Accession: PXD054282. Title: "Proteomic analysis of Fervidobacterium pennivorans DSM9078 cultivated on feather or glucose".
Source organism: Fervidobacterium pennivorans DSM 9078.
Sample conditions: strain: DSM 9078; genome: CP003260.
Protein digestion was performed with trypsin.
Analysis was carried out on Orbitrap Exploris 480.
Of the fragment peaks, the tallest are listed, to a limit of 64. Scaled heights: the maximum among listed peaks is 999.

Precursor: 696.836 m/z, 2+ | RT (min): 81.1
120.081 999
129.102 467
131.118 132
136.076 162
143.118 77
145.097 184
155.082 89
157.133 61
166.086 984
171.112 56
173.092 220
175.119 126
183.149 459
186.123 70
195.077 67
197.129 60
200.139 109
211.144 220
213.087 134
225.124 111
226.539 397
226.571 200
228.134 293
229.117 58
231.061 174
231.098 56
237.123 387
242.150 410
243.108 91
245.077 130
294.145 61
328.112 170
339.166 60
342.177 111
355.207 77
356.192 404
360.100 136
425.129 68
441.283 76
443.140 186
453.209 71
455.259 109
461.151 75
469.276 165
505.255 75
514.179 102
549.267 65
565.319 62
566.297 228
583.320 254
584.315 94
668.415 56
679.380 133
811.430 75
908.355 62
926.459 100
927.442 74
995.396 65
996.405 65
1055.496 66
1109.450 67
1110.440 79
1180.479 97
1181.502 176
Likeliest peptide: IQNLNIDDETAF 0.99
Theoretical neutral mass: 1391.6569 Da | Share of listed intensity explained: 58% | Bonds covered: 9 of 11 | From protein: CRISPR-associated protein, Cmr4 family (Ferpe_1534, H9UDK9) | Precursor neutral mass: 1391.657 Da | Specificity: one end was not made by the enzyme | Residues the ladder does not order: I1-Q2, I6-D7
Peaks accounted for:
120.081 999 immonium F
129.102 467 ?
131.118 132 ?
136.076 162 ?
143.118 77 ?
145.097 184 int(TA-CO)
155.082 89 int(TA-H2O)
157.133 61 ?
166.086 984 y_1
171.112 56 ?
173.092 220 int(TA)
175.119 126 ?
183.149 459 ?
186.123 70 ?
195.077 67 ?
197.129 60 ?
200.139 109 int(NL-CO)
211.144 220 ?
213.087 134 int(ET-H2O)
225.124 111 b_2-NH3
226.539 397 ?
226.571 200 ?
228.134 293 int(NL)
229.117 58 int(ID)
231.061 174 int(DD)
231.098 56 int(ET)
237.123 387 y_2
242.150 410 b_2
243.108 91 int(QN)
245.077 130 int(DE)
294.145 61 ?
328.112 170 ?
339.166 60 b_3-NH3
342.177 111 int(NLN)
355.207 77 ?
356.192 404 b_3
360.100 136 ?
425.129 68 ?
441.283 76 a_4
443.140 186 ?
453.209 71 ?
455.259 109 int(NLNI)
461.151 75 int(DDET)
469.276 165 b_4
505.255 75 ?
514.179 102 ?
549.267 65 ?
565.319 62 ?
566.297 228 b_5-NH3
583.320 254 b_5
584.315 94 ?
668.415 56 ?
679.380 133 b_6-NH3
811.430 75 b_7
908.355 62 ?
926.459 100 b_8
927.442 74 ?
995.396 65 ?
996.405 65 ?
1055.496 66 b_9
1109.450 67 ?
1110.440 79 ?
1180.479 97 ?
1181.502 176 ?